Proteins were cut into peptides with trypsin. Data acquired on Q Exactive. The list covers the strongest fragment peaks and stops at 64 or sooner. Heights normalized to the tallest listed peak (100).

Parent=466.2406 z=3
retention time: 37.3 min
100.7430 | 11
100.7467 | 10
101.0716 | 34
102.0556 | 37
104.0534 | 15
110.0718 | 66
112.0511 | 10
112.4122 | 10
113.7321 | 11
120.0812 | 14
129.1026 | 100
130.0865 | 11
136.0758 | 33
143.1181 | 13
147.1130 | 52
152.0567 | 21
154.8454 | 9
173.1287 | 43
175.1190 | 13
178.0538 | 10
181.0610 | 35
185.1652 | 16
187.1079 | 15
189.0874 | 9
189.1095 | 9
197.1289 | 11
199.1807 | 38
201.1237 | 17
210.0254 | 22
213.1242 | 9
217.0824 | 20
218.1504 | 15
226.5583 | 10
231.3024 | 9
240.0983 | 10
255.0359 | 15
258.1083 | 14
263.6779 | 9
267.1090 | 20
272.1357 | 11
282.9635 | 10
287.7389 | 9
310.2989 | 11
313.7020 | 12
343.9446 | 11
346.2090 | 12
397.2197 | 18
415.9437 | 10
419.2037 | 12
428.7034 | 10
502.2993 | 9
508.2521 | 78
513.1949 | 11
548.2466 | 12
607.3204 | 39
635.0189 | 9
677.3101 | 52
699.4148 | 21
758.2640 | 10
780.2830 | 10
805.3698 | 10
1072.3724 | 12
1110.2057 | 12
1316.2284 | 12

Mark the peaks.
imm Q 101.0716
imm E 102.0556
imm H 110.0718
y1-H2O 129.1026
y1-NH3 130.0865
y1 147.1130
y2-NH3 201.1237
y2 218.1504
b2 267.1090
y3 346.2090
b4 508.2521
b5 607.3204
y6 677.3101

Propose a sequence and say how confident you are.
HEIQVISDEQAK [99%]